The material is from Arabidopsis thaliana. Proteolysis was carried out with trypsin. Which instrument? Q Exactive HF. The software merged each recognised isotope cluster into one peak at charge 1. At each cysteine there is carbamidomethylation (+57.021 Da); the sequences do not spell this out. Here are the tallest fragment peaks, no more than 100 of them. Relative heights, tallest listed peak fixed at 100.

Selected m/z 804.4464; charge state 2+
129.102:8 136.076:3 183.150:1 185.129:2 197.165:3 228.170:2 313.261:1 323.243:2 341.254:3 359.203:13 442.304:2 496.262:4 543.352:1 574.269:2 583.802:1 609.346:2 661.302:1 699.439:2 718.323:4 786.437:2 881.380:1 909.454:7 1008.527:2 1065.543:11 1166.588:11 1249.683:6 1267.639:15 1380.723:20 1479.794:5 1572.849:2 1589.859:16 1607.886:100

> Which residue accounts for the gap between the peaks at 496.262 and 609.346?
The gap amounts to 113.084; the matching residue is leucine or isoleucine (L/I) at residue mass 113.084.

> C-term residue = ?
It is arginine (R).

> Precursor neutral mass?
Subtract 1.00728 from the m/z and multiply the result by 2: 1606.878 Da.

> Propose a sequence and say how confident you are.
  KVLTTGVNGELHPSR	0.99

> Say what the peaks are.
precursor	1607.89
y13	1380.72
y12	1267.64
y3	359.20
y11	1166.59
y10	1065.54
y8	909.45
b12	1249.68
y14	1479.79
y4	496.26
b3	341.25
y5	609.35
b4	442.30
b2	228.17
b3-H2O	323.24
y9	1008.53
b7	699.44
y11++	583.80
a3	313.26
b5	543.35

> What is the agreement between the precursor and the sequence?
m/z calculated: 804.4468. Resulting error: -0.5 ppm.

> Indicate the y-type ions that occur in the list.
y3, y4, y5, y8, y9, y10, y11, y12, y13 and y14.